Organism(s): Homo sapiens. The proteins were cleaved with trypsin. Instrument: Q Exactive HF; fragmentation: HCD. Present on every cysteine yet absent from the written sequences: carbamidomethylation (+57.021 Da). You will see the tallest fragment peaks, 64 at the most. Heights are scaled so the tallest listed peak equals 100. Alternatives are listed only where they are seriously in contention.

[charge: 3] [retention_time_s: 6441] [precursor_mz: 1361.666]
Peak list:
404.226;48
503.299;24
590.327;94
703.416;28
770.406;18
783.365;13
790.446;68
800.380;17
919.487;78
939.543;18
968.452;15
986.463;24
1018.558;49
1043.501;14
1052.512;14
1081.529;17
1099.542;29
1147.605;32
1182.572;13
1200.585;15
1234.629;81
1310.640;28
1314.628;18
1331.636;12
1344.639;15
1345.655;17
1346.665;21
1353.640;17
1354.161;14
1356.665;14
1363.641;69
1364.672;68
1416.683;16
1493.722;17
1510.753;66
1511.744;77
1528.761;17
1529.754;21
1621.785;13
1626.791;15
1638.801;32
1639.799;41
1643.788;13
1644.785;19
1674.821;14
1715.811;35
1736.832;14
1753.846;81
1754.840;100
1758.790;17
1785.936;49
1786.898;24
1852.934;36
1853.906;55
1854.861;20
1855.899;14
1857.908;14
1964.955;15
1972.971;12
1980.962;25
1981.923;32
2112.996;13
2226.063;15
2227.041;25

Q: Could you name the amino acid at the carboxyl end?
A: R (arginine).

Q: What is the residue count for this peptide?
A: Its length is 35 residues.

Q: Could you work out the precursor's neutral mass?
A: 4081.976 Da, calculated as (m/z − 1.00728) × 3.

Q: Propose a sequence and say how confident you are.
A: EKEEVGQWLTNTIDTLNMQVDQFESEVESLSVQTR
Confidence: high, 99%
Runners-up: none close

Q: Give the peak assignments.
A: 404.226 = y3, 503.299 = y4, 590.327 = y5, 703.416 = y6, 783.365 = b7-NH3, 790.446 = y7, 800.380 = b7, 919.487 = y8, 968.452 = b8-H2O, 986.463 = b8, 1018.558 = y9, 1043.501 = b18-NH3++, 1081.529 = b9-H2O, 1099.542 = b9, 1147.605 = y10, 1182.572 = b10-H2O, 1200.585 = b10, 1234.629 = y11, 1314.628 = b11, 1345.655 = y12-H2O, 1346.665 = y12-NH3, 1416.683 = b24-NH3++, 1493.722 = y13-NH3, 1510.753 = y13, 1511.744 = b13-NH3, 1528.761 = b13, 1529.754 = b13 isotope, 1621.785 = y14-NH3, 1626.791 = b14-NH3, 1638.801 = y14, 1639.799 = y14 isotope, 1643.788 = b14, 1644.785 = b14 isotope, 1753.846 = y15, 1754.840 = y15 isotope, 1857.908 = b16, 1980.962 = y17, 2226.063 = y19

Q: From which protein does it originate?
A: CCR4-NOT transcription complex subunit 3 (CNOT3, O75175), residues 120 to 154.

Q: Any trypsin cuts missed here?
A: No cut occurred after K2, so the count is 1.

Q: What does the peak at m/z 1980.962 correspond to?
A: Identity of m/z 1980.962: y17 - the last 17 residues (QVDQFESEVESLSVQTR), charge 1+.